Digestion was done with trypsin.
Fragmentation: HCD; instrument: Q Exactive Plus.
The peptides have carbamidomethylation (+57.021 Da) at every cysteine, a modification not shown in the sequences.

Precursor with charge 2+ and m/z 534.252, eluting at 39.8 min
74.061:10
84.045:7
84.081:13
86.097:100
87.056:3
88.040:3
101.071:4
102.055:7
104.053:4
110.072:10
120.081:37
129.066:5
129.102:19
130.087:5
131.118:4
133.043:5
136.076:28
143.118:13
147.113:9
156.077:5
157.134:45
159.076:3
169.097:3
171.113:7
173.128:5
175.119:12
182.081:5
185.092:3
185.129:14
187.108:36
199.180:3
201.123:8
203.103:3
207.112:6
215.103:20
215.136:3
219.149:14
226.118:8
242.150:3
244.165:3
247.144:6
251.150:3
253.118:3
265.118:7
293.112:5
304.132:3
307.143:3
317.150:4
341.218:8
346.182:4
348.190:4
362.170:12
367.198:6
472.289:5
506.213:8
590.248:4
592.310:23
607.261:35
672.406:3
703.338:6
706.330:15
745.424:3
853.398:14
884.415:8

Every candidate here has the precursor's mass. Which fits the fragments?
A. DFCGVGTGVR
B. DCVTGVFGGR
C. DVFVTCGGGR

C, which is DVFVTCGGGR.

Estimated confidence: 0.99
Annotated peaks:
* 74.061 = T immonium
* 88.040 = a1
* 120.081 = F immonium
* 133.043 = C(cam) immonium
* 175.119 = y1
* 187.108 = a2
* 215.103 = b2
* 304.132 = y6++
* 346.182 = y4
* 362.170 = b3
* 506.213 = y5
* 607.261 = y6
* 706.330 = y7
* 853.398 = y8
Probable second peptide in the scan: AIYEPQYGK, 2+, precursor 534.77. Ions: y1 147.113, b2 185.129, b3 348.190, y3 367.198, y5 592.310, y7 884.415